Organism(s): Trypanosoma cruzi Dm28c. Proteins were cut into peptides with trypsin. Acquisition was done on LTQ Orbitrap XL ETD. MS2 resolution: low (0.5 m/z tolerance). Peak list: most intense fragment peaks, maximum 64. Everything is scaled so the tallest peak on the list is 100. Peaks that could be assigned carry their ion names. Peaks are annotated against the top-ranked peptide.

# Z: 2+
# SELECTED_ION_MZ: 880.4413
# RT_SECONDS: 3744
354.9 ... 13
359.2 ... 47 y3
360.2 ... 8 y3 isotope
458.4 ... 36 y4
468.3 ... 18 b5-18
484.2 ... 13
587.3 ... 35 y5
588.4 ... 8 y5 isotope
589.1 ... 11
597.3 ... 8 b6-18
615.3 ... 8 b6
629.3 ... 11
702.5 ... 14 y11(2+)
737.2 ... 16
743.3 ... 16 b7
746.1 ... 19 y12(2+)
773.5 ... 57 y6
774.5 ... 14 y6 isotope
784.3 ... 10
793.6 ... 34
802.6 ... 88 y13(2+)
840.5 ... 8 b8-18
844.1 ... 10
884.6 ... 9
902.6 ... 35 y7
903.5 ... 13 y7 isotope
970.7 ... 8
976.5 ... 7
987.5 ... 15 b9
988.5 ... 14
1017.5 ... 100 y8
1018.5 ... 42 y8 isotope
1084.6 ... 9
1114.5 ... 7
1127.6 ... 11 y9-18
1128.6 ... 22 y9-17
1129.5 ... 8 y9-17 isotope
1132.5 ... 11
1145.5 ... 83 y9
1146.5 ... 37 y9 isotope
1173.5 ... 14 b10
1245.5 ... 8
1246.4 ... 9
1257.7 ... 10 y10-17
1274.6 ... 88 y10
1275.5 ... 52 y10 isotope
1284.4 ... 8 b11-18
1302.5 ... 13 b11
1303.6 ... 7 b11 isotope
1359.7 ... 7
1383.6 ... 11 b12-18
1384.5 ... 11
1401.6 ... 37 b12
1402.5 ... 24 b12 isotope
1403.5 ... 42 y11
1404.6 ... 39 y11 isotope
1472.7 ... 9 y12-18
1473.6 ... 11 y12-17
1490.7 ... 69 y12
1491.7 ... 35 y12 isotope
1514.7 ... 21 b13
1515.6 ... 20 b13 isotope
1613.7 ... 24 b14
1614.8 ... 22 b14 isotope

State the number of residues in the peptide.
Number of residues: 15.

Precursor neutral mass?
1758.868 Da, obtained as 2 × (m/z − 1.00728).

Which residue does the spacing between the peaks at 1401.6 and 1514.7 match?
A difference of 113.1 is observed; it matches leucine or isoleucine (L/I), residue mass 113.1.

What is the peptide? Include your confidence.
GVLSEEQDEWEVLVK - 99%

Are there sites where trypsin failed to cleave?
None were missed.

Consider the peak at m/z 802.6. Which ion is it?
The peak at m/z 802.6 is the ion y13(2+), which here means the last 13 residues (LSEEQDEWEVLVK), charge 2+.

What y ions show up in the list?
y3, y4, y5, y6, y7, y8, y9, y10, y11, y12 and y13.

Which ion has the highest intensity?
m/z 1017.5 is due to y8, that is, the last 8 residues (DEWEVLVK), charge 1+.